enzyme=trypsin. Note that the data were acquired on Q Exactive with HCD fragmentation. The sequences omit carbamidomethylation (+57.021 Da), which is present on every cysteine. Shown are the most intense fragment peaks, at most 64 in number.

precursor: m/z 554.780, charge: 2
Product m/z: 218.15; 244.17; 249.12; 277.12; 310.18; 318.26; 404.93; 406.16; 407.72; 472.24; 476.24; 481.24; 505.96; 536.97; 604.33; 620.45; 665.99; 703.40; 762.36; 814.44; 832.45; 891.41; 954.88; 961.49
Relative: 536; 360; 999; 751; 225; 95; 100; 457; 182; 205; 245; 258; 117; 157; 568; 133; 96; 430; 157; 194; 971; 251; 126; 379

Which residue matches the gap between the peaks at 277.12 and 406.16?
With a residue mass of 129.04, glutamate (E) matches the gap of 129.04.

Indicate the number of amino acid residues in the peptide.
Its length is 9 residues.

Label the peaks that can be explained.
[(218.15, "y2"), (249.12, "a2"), (277.12, "b2"), (406.16, "b3"), (407.72, "y7-H2O++"), (472.24, "y8-H2O++"), (476.24, "y4"), (481.24, "y8++"), (604.33, "y5"), (703.40, "y6"), (762.36, "b6"), (814.44, "y7-H2O"), (832.45, "y7"), (891.41, "b7"), (961.49, "y8")]

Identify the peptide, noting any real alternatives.
FEEVKEEAK
Confidence: 0.99